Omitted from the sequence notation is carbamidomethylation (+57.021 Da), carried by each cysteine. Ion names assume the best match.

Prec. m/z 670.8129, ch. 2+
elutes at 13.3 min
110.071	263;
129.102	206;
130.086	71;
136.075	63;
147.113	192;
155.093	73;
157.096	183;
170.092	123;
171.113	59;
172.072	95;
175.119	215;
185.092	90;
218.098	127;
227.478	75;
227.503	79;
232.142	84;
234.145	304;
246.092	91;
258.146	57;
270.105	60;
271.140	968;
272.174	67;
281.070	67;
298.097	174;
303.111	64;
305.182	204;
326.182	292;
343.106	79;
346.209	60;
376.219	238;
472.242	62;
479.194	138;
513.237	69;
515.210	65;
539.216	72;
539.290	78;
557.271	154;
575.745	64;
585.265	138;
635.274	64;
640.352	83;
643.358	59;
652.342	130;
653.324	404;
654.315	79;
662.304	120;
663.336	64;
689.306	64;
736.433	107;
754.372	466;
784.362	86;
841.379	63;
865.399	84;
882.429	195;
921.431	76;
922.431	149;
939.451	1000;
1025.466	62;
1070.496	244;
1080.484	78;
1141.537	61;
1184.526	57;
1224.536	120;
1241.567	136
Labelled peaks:
y1 147.11
y2 234.15
y3 305.18
y4 376.22
y5 539.29
y6 653.32
y7 754.37
y8 882.43
y9 939.45
y10 1070.50
y11 1184.53
y12 1241.57
b2 157.10
b3 271.14
y1-NH3 130.09
y8-NH3 865.40
y9-H2O 921.43
y9-NH3 922.43
y12-NH3 1224.54
a2 129.10
precursor-NH3++ 662.30
internal-GN 172.07
internal-NM-CO 218.10
internal-NM 246.09
internal-GNM 303.11
imm(Y) 136.08
Likeliest peptide: VGNMGQTNYAASK - near certain, 99%
Elemental formula: C55H89N17O20S; Matched intensity: 62%; Bonds covered: 12 of 12; Protein: (3R)-3-hydroxyacyl-CoA dehydrogenase (HSD17B8, A0AAF6DLJ3); Species: Bos taurus; Stretches of unproven order: none

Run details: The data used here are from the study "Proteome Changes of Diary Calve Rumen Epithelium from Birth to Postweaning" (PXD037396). Taxon: Bos taurus. Sample details: strain: Holstein; material: rumen epithelium. Peptides were produced with trypsin as the protease. The spectra come from Q Exactive HF, and fragmentation was by HCD.